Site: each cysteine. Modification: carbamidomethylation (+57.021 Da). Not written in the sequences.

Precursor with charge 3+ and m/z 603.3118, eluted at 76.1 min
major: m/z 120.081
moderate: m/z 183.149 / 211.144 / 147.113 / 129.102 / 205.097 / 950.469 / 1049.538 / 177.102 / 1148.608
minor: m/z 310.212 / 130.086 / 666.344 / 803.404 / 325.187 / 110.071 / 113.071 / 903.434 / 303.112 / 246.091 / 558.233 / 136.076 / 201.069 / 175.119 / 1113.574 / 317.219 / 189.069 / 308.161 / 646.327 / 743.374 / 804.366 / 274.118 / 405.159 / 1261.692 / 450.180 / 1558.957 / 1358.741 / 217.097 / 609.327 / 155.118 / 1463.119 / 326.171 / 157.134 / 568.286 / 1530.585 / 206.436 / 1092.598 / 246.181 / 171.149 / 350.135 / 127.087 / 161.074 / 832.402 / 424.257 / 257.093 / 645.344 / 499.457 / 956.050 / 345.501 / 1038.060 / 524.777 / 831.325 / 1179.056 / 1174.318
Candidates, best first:
#1 FGMNPIVVFHGYEAVK - 0.99
Chemical formula: C86H126N20O21S; Calculated mass: 1806.9127 Da; Precursor mass error: +0.5 ppm; Intensity explained: 75%; Protein: Cytochrome P450 2C8 (CYP2C8, P10632); Species: Homo sapiens; Precursor neutral mass: 1806.914 Da
Ions assigned: immonium H 110.071; immonium F 120.081; y(1)-H2O 129.102; y(1)-NH3 130.086; immonium Y 136.076; y(1) 147.113; internal GM-CO 161.074; a(2) 177.102; internal PI-CO 183.149; internal GM 189.069; b(2) 205.097; internal PI 211.144; internal MN 246.091; y(2) 246.181; internal GMN 303.112; internal PIV 310.212; y(3) 317.219; internal NPI 325.187; internal GYE 350.135; internal NPIV 424.257; b(4) 450.180; y(5) 609.327; y(6) 666.344; y(7) 803.404; y(8) 950.469; y(9) 1049.538; y(10) 1148.608; y(11) 1261.692; y(12) 1358.741

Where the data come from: Material from Homo sapiens was analysed. Conditions of this sample: clinical group: histologically normal; time: adult; material: liver; extract: basic reversed-phase peptide fractionation; method: basic reversed-phase fractionation, LTQ Orbitrap Elite; fraction: 04. Fragmentation: HCD.